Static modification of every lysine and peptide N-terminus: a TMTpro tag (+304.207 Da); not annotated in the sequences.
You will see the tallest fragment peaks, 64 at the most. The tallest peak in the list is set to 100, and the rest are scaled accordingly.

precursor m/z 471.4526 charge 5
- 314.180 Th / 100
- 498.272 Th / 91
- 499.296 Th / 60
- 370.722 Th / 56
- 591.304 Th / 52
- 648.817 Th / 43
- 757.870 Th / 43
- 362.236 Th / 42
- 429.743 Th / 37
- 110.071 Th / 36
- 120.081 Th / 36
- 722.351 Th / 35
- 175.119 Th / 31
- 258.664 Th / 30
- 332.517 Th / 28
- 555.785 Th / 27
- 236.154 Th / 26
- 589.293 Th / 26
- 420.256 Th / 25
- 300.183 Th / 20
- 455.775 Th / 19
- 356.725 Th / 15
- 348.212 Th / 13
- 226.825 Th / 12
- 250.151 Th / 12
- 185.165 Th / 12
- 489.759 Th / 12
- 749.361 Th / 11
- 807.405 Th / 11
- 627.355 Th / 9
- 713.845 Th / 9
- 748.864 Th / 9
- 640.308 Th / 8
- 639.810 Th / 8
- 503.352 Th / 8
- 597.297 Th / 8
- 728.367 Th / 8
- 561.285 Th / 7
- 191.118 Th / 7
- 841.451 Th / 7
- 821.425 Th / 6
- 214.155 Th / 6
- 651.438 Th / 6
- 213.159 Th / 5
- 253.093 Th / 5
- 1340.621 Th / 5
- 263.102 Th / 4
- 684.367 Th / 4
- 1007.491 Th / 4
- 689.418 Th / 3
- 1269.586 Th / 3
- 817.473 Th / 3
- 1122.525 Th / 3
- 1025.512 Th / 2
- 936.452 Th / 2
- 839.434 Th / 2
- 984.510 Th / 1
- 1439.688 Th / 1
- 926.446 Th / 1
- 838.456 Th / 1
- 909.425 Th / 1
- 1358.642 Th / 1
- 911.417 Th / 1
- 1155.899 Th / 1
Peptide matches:
#1 GHQLVAFDADHIRPTTDR (0.99)
PTMs: only the fixed ones | Elemental formula: C96[13C]7H162N30[15N]2O31 | Precursor error: +0.3 ppm | Matched intensity: 81% | Bond coverage: 13 of 17 | Protein: Uncharacterized protein (Bd0622, Q6MQ61) | Position in protein: 10-27 | Organism: Bdellovibrio bacteriovorus | Order not shown by the fragments: I12-R13, P14-D17
Annotated peaks: 110.07 -> H immonium, 120.08 -> F immonium, 175.12 -> y1, 185.17 -> internal LV-CO, 213.16 -> internal LV, 250.15 -> b2(2+), 253.09 -> internal DH, 263.10 -> internal FD, 314.18 -> b3(2+), 332.52 -> y8(3+), 362.24 -> b1, 370.72 -> b4(2+), 420.26 -> b5(2+), 429.74 -> y7(2+), 455.78 -> b6(2+), 489.76 -> y8-NH3(2+), 498.27 -> y8(2+), 499.30 -> b2, 555.79 -> y9(2+), 589.29 -> y5, 591.30 -> y10(2+), 627.36 -> b3, 639.81 -> y11-H2O(2+), 640.31 -> y11-NH3(2+), 648.82 -> y11(2+), 722.35 -> y12(2+), 728.37 -> y6-NH3, 748.86 -> y13-H2O(2+), 749.36 -> y13-NH3(2+), 757.87 -> y13(2+), 807.41 -> y14(2+), 841.45 -> y7-NH3

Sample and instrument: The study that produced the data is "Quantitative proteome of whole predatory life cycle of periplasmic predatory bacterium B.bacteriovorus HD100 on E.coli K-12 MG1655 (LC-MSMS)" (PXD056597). In terms of species, the sample is from Bdellovibrio bacteriovorus HD100. The sample: strain: HD100 and K-12 MG1655; material: cell pellet; genotype: wild type; medium: Ca/HEPES buffer. The protease here was trypsin. Acquisition instrument: Orbitrap Fusion Lumos.